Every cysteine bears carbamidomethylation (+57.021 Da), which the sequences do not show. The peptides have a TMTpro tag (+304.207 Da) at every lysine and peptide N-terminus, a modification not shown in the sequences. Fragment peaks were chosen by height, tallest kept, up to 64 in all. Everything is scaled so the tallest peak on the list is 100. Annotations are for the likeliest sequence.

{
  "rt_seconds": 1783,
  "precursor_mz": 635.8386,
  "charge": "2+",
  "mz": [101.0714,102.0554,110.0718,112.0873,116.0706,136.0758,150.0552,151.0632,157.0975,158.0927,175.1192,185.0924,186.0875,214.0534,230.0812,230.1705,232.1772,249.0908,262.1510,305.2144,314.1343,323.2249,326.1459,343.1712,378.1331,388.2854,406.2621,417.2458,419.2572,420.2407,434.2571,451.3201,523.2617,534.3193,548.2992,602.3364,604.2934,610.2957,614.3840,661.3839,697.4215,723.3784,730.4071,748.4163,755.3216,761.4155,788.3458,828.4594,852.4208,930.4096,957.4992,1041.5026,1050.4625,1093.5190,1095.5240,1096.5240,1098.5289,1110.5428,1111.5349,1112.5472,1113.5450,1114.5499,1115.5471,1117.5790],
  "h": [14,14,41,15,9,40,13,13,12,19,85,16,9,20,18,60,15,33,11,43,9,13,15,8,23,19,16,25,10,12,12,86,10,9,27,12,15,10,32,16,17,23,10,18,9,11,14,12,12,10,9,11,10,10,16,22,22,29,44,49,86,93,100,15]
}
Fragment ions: immonium Q 101.0714, immonium E 102.0554, immonium R-NH3 112.0873, immonium Y 136.0758, y1-NH3 158.0927, y1 175.1192, tag ion 305.2144, y3-NH3 343.1712, b1 419.2572, y4 523.2617, b2 548.2992, y5 610.2957, b3 661.3839, y6 723.3784, b4-H2O 730.4071, b4 748.4163, y7 852.4208
Peptide: NEISYGQR 0.99
PTMs: only the fixed ones
Formula: C48[13C]7H88N14[15N]2O18
Bond coverage: 5 of 7
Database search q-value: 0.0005
Observed mass: 1269.663 Da
Order taken from the database: Y5-Q7

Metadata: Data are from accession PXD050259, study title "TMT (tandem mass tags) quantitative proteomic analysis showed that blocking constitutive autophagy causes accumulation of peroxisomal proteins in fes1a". Sample origin: Arabidopsis thaliana. Sample conditions: material: seedlings; medium: MS solid medium. The digestion used trypsin. Instrument and fragmentation method: Q Exactive HF, HCD.